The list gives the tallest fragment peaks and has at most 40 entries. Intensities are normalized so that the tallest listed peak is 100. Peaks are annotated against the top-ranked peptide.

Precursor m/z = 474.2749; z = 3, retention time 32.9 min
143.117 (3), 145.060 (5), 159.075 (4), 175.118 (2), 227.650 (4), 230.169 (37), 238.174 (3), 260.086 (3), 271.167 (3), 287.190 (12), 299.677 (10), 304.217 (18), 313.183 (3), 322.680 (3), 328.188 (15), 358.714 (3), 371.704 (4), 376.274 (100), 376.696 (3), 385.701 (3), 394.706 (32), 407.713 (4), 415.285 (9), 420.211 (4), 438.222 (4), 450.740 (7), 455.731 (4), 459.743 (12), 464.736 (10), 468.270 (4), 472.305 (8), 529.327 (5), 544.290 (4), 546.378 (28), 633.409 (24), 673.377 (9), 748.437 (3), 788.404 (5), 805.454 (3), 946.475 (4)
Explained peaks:
145.060	int(GS)
159.075	int(SA)
227.650	b_3-H2O++
230.169	whole tag
238.174	y_2++
260.086	int(SGD)
299.677	b_5-H2O++
328.188	b_6-H2O++
376.274	y_1
385.701	b_7-H2O++
394.706	b_7++
415.285	b_2
438.222	b_8++
464.736	b_9-H2O++
468.270	precursor-H2O+++
472.305	b_3
529.327	b_4
546.378	y_3
633.409	y_4
673.377	b_6
748.437	y_5
788.404	b_7
805.454	y_6
946.475	b_9
Leading candidate: GK(tmt)GGSGDSAVK(tmt) (confidence 99%)
PTMs: a TMT 6/10/11-plex tag on K2 and a TMT 6/10/11-plex tag on K11 | Elemental formula: C54[13C]8H107N15[15N]2O20 | Mass error: -4.1 ppm | Observed mass: 1419.803 Da | Stretches of unproven order: G1-K2

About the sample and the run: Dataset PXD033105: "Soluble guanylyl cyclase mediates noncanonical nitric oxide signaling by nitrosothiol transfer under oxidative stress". Species in the dataset: Mus musculus and Rattus norvegicus. The study asks how soluble guanylyl cyclase (GC1) alpha subunit transfers nitrosothiols to other proteins (transnitrosation) under oxidative stress, including to oxidized thioredoxin 1 and RhoA. Cysteine S-nitrosation targets were identified by TMT-labelled quantitative proteomics with biotin-switch enrichment of modified peptides. The sample was digested using trypsin. These spectra were measured on Q Exactive HF.